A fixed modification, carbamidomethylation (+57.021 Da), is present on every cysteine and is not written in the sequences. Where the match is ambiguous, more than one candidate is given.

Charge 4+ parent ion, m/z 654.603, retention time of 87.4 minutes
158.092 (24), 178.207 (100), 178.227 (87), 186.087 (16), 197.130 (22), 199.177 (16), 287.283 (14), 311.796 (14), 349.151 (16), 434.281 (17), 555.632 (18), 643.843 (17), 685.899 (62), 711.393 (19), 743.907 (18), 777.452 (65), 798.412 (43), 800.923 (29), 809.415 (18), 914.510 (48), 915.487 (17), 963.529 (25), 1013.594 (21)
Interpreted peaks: [(777.452, "y7"), (914.510, "y8"), (685.899, "y12^2"), (800.923, "y14^2"), (186.087, "b2"), (349.151, "b3"), (158.092, "a2")]
Possible sequences:
#1 NAYK[GG]TPLLDDPVFIHPSSVLFK [0.90]
Modified residues: a diglycine remnant of ubiquitin on K4 | Chemical formula: C123H187N29O34 | Calculated monoisotopic mass: 2614.3795 Da | Intensity explained: 36% | Backbone bonds with an ion: 6 of 21 | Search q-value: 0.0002 | Protein's organism: Homo sapiens | Neutral mass: 2614.383 Da | Stretches of unproven order: N1-A2, K4-L8, P11-I14, P16-K22

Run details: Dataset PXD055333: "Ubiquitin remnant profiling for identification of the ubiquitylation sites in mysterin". Biological source: Homo sapiens. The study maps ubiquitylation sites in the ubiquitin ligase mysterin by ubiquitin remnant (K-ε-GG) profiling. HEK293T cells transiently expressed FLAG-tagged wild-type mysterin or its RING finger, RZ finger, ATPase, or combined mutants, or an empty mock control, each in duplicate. Sample details: strain: HEK293T; material: cells; genotype: mysterin RING finger mutant (H4014N) overexpression; extract: K-ε-GG ubiquitin remnant peptide enrichment. Digestion enzyme: trypsin. Setup: Orbitrap Fusion Lumos, HCD.